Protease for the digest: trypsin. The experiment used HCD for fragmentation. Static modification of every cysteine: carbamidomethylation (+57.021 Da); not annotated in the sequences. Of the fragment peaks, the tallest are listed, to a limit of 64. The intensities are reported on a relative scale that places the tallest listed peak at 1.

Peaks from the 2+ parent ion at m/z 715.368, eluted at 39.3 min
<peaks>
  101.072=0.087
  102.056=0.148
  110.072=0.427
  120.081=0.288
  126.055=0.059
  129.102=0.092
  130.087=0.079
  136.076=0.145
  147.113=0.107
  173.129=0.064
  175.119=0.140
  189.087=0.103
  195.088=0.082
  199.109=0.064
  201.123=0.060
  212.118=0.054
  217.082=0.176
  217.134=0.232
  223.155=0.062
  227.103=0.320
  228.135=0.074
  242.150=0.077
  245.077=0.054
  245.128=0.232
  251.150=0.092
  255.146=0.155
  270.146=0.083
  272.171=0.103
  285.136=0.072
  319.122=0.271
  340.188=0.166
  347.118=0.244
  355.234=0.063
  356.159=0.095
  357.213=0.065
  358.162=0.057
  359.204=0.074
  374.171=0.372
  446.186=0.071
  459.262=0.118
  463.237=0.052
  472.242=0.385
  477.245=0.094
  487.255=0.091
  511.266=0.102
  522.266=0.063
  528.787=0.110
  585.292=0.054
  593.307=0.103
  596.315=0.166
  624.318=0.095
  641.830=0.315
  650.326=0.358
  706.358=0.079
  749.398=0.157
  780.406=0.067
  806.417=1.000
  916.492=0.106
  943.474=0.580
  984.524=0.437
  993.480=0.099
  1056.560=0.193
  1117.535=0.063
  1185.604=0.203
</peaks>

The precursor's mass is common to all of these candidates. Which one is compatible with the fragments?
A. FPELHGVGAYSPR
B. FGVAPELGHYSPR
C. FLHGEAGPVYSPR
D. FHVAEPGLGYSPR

Best fit: A

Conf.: 99%
Peak annotations: immonium E at 102.056, immonium H at 110.072, immonium F at 120.081, immonium Y at 136.076, y1 at 175.119, internal HG at 195.088, internal PE-CO at 199.109, a2 at 217.134, internal LH-CO at 223.155, internal PE at 227.103, internal VGA at 228.135, b2 at 245.128, internal LH at 251.150, y2-NH3 at 255.146, y2 at 272.171, internal PEL at 340.188, b3-H2O at 356.159, y3 at 359.204, b3 at 374.171, a4 at 459.262, y9-H2O 2+ at 463.237, y9 2+ at 472.242, internal PELH at 477.245, b4 at 487.255, y4 at 522.266, y10 2+ at 528.787, y5 at 593.307, b5 at 624.318, y12 2+ at 641.830, y6 at 650.326, precursor-H2O 2+ at 706.358, y7 at 749.398, b7 at 780.406, y8 at 806.417, y9 at 943.474, y10 at 1056.560, y11 at 1185.604